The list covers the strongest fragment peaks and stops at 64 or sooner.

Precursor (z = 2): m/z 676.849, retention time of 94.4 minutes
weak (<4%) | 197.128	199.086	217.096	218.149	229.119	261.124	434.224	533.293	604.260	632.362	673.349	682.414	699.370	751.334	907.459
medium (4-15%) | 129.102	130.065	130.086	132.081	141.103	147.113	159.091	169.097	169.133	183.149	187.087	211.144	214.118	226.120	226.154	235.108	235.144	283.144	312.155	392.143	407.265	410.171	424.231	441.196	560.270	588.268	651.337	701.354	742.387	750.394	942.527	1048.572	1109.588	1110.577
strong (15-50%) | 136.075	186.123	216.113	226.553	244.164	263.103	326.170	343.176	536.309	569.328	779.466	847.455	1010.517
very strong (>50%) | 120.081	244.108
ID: GWVYPVDEFLK (prob. 99%)
Molecular formula: C67H93N13O17 | Bond coverage: 7 of 10 | From protein: ABC-type sugar transport system, periplasmic component (Ferpe_0452, H9UAP9) | Position in protein: 93-103 | Protein's organism: Fervidobacterium pennivorans | Precursor neutral mass: 1351.683 Da | Order taken from the database: G1-W2, P5-V6, F9-L10
Labelled peaks: 147.113 y(1); 407.265 y(3); 536.309 y(4); 651.337 y(5); 326.170 y(5) 2+; 847.455 y(7); 424.231 y(7) 2+; 1010.517 y(8); 1109.588 y(9); 244.108 b(2); 343.176 b(3); 129.102 y(1)-H2O; 130.086 y(1)-NH3; 216.113 a(2); 169.133 int(PV-CO); 197.128 int(PV); 261.124 int(YP); 312.155 int(PVD); 392.143 int(DEF); 441.196 int(PVDE); 588.268 int(PVDEF); 701.354 int(PVDEFL); 120.081 imm. F; 136.075 imm. Y; 159.091 imm. W

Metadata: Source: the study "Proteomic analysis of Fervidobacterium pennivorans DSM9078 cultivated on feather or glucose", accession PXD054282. organism=Fervidobacterium pennivorans DSM 9078. Experimental condition: strain: DSM 9078; genome: CP003260. The protease here was trypsin. Instrument for these spectra: Orbitrap Exploris 480.